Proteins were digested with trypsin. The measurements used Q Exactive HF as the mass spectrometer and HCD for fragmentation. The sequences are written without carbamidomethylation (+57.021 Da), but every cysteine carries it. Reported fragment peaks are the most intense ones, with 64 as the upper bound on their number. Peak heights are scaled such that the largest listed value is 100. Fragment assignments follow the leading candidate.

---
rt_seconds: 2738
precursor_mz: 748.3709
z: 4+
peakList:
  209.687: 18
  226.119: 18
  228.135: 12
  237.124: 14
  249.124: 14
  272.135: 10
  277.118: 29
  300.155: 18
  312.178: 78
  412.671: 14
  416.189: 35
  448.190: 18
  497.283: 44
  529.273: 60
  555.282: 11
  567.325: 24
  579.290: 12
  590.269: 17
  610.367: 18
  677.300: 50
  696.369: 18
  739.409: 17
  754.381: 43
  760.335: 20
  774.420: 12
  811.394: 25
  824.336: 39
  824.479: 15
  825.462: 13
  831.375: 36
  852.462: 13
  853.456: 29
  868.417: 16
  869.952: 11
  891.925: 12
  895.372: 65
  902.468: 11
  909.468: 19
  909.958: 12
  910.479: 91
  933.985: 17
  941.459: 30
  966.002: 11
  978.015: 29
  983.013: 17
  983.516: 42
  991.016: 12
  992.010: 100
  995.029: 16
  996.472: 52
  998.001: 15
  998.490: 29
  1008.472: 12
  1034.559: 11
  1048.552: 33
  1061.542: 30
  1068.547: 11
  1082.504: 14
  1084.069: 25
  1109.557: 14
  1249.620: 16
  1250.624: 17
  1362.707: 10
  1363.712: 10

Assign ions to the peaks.
312.178 y(2), 590.269 y(4), 677.300 y(5), 824.336 y(6), 412.671 y(6)^2, 895.372 y(7), 448.190 y(7)^2, 891.925 y(14)^2, 941.459 y(15)^2, 998.001 y(16)^2, 272.135 b(2), 567.325 b(5), 696.369 b(6), 811.394 b(7), 868.417 b(8), 996.472 b(9), 1109.557 b(10), 555.282 b(10)^2, 739.409 b(13)^2, 853.456 b(15)^2, 910.479 b(16)^2, 992.010 b(17)^2, 1048.552 b(18)^2, 1084.069 b(19)^2, 760.335 y(6)-64, 831.375 y(7)-64, 416.189 y(7)-64^2, 966.002 y(16)-64^2, 226.119 b(4)-17^2, 983.013 b(17)-18^2

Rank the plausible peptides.
1. DRPVVEDGQIVIRPMNYLAM[Oxidation]SYDHR: 99%

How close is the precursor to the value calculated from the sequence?
Using the theoretical m/z of 748.3707, one obtains an error of +0.2 ppm.